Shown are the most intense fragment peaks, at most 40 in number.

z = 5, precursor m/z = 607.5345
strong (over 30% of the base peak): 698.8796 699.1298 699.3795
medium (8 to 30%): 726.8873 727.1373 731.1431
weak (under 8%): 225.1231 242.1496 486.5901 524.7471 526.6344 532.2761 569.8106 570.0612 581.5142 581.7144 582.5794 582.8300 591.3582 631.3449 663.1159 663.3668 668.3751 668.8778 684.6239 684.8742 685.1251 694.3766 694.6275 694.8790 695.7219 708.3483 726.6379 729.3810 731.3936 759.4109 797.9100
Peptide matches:
1. LQGSMLKPSSLVVVHPLAKPGADPC[+57.0215]LYR (90%)
PTMs: carbamidomethylation on C25; Calculated mass: 3032.6304 Da; Precursor error: +1.9 ppm; Share of listed intensity explained: 9%; Bonds covered: 7 of 27; Observed mass: 3032.636 Da; Residues the ladder does not order: L1-Q2, G3-K7, P8-L11, P16-K19, P20-D23, P24-R28
Identified fragments: 708.3483 y5 | 524.7471 y9++ | 729.3810 y13++ | 486.5901 y13+++ | 797.9100 y14++ | 532.2761 y14+++ | 631.3449 y17+++ | 759.4109 y21+++ | 242.1496 b2 | 225.1231 b2-NH3

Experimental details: The specimen is from Mus musculus. Sample conditions: genotype: humanized sickle cell disease (Townes); material: urinary exosomes. The protease here was trypsin. The mass spectrometer used was LTQ Orbitrap, with CID as the fragmentation method.